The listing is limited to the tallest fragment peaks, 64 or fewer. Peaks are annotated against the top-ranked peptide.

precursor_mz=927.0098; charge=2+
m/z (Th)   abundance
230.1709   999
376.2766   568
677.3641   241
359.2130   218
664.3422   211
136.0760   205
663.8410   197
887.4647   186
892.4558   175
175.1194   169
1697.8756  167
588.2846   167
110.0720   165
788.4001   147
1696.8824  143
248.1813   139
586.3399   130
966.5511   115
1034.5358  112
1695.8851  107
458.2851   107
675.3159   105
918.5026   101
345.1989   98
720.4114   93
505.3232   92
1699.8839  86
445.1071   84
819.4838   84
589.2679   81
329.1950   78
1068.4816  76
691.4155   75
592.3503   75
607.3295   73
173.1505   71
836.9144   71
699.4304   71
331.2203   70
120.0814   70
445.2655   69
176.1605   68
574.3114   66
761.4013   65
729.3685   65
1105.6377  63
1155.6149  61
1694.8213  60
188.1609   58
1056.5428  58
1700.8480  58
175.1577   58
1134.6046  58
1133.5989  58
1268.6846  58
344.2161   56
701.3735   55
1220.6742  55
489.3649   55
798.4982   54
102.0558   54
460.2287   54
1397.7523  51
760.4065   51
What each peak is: immonium E at 102.0558, immonium F at 120.0814, whole tag at 230.1709, b1 at 344.2161, y1 at 376.2766, a2 at 445.2655, b3 at 588.2846, y3 at 592.3503, b4 at 675.3159, y4 at 720.4114, a5 at 760.4065, b5 at 788.4001, y5 at 819.4838, b6 at 887.4647, precursor-NH3^2 at 918.5026, y6 at 966.5511, b7 at 1034.5358, b8 at 1133.5989, b8+i at 1134.6046
Best match: (tmt)-NEDSLVFVQTDK(tmt)
Est. probability: 99%
Modified residues: a TMT 6/10/11-plex tag on the N-terminus and a TMT 6/10/11-plex tag on K12 | Formula: C76[13C]8H135N17[15N]2O27 | Error: +3.6 ppm | Share of listed intensity explained: 42% | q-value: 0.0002 | From protein: Alpha-2-macroglobulin (A2M, P01023) | Position in protein: 124-135 | Taxon: Homo sapiens | Neutral mass: 1852.005 Da | Order not shown by the fragments: E2-D3, T10-D11

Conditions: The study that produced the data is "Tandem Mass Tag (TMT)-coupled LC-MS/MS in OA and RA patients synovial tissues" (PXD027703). Sample species: Homo sapiens. Sample details: run type: fraction series; material: synovial tissue; mixed groups: rheumatoid arthritis pools and osteoarthritis pools; extract: high pH reversed-phase peptide fraction. The proteins had been digested by trypsin. Which instrument and fragmentation? Q Exactive and HCD.